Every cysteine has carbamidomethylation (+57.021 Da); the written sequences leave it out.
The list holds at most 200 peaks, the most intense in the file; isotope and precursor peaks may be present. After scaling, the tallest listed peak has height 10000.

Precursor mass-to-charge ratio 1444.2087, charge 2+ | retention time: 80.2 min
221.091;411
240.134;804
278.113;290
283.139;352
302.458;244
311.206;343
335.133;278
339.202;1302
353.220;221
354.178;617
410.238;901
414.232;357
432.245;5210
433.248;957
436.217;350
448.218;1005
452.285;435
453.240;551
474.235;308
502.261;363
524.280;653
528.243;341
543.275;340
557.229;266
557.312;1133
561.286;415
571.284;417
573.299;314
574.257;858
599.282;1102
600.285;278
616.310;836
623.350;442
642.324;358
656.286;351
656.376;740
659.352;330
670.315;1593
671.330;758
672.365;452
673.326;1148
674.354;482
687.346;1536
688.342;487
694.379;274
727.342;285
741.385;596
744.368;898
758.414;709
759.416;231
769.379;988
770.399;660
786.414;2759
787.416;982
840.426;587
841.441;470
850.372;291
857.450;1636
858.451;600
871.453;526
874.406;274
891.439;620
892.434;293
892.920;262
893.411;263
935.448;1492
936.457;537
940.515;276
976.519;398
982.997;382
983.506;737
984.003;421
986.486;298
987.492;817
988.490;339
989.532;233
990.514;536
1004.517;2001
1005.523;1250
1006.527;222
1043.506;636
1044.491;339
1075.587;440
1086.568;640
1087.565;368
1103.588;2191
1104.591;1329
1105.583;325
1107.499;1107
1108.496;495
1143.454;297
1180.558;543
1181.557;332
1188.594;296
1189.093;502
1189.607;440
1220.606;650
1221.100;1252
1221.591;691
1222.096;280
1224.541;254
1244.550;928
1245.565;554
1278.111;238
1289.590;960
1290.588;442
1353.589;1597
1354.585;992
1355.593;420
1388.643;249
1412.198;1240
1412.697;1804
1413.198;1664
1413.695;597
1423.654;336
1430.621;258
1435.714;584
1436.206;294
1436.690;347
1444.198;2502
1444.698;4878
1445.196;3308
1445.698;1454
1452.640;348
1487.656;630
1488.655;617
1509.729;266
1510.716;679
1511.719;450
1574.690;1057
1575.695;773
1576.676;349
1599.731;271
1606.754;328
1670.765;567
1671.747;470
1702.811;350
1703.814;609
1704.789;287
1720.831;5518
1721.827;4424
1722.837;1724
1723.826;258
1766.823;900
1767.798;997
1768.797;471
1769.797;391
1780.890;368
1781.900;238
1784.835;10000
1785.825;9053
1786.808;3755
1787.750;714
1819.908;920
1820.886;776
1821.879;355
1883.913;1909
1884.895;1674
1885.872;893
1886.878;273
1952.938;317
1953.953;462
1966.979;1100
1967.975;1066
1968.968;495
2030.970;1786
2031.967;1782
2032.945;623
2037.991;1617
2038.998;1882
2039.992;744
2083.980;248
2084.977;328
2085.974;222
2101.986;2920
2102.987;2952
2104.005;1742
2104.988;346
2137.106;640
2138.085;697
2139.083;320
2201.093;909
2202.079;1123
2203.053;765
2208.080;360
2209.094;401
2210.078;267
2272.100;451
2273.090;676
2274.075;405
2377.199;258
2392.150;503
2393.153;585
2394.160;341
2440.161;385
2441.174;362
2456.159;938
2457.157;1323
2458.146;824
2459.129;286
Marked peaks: 432.245 y4 | 561.286 y5 +E | 935.448 y8 +NM(+15.99)L | 1107.499 y10 +GD | 1244.550 y11 +H | 1430.621 y12 +W | 1487.656 y13 +G | 1574.690 y14 +S | 1784.835 y16 +PI | 892.920 y16 2+ | 1883.913 y17 +V | 2030.970 y18 +F | 2101.986 y19 +A | 2201.093 y20 +V | 2272.100 y21 +A | 2440.161 y23 +PA | 1220.606 y23 2+ | 448.218 b4 | 616.310 b6 +PA | 687.346 b7 +A | 786.414 b8 +V | 857.450 b9 +A | 1004.517 b10 +F | 1103.588 b11 +V | 1780.890 b17 | 1952.938 b19 +GD | 2456.159 b23 | 414.232 y4-H2O | 543.275 y5-H2O | 871.453 y8-CH4SO | 1043.506 y10-CH4SO | 1180.558 y11-CH4SO | 1423.654 y13-CH4SO | 1670.765 y15-NH3 | 1720.831 y16-CH4SO | 1766.823 y16-H2O | 1767.798 y16-NH3 | 2037.991 y19-CH4SO | 2083.980 y19-H2O | 1188.594 y23-CH4SO 2+ | 528.243 b5-NH3 | 599.282 b6-NH3 | 670.315 b7-NH3 | 769.379 b8-NH3 | 840.426 b9-NH3 | 987.492 b10-NH3 | 1086.568 b11-NH3 | 1819.908 b18-H2O | 1820.886 b18-NH3 | 659.352 a7 | 758.414 a8 | 976.519 a10 | 1075.587 a11 | 1412.198 prec-CH4SO 2+ | 1444.198 prec 2+ | 221.091 int(GY) | 240.134 int(PAA) | 278.113 int(YN) | 283.139 int(NPA) | 335.133 int(GYN) | 339.202 int(PAAV) | 354.178 int(NPAA) | 410.238 int(PAAVA) | 433.248 y4 isotope | 600.285 b6-NH3 isotope | 759.416 a8 isotope | 787.416 b8 isotope | 858.451 b9 isotope | 936.457 y8 isotope | 988.490 b10-NH3 isotope | 1005.523 b10 isotope | 1006.527 b10 2nd isotope | 1087.565 b11-NH3 isotope | 1104.591 b11 isotope | 1108.496 y10 isotope | 1181.557 y11-CH4SO isotope | 1189.093 y23-CH4SO 2+ isotope | 1221.100 y23 2+ isotope | 1221.591 y23 2+ 2nd isotope | 1222.096 y23 2+ 3rd isotope | 1412.697 prec-CH4SO 2+ isotope | 1413.198 prec-CH4SO 2+ 2nd isotope | 1413.695 prec-CH4SO 2+ 3rd isotope | 1444.698 prec 2+ isotope | 1445.196 prec 2+ 2nd isotope | 1445.698 prec 2+ 3rd isotope | 1488.655 y13 isotope | 1575.695 y14 isotope | 1721.827 y16-CH4SO isotope | 1722.837 y16-CH4SO 2nd isotope | 1723.826 y16-CH4SO 3rd isotope | 1768.797 y16-NH3 isotope | 1769.797 y16-NH3 2nd isotope | 1781.900 b17 isotope | 1785.825 y16 isotope | 1821.879 b18-NH3 isotope | 1953.953 b19 isotope | 2031.967 y18 isotope | 2038.998 y19-CH4SO isotope | 2039.992 y19-CH4SO 2nd isotope | 2084.977 y19-H2O isotope | 2085.974 y19-H2O 2nd isotope | 2102.987 y19 isotope | 2104.005 y19 2nd isotope | 2202.079 y20 isotope | 2273.090 y21 isotope | 2274.075 y21 2nd isotope | 2441.174 y23 isotope | 2457.157 b23 isotope | 2458.146 b23 2nd isotope | 2459.129 b23 3rd isotope
Candidate peptides:
#1 IGYNPAAVAFVPISGWHGDNM(+15.99)LEPSTK: secure, 99%
Precursor mass error: +0.6 ppm | Share of listed intensity explained: 73% | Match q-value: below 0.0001

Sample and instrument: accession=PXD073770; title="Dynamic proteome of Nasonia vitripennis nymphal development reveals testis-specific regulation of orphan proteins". The biological material was derived from Nasonia vitripennis. Digestion protease: trypsin. Analysis was carried out on Q Exactive HF.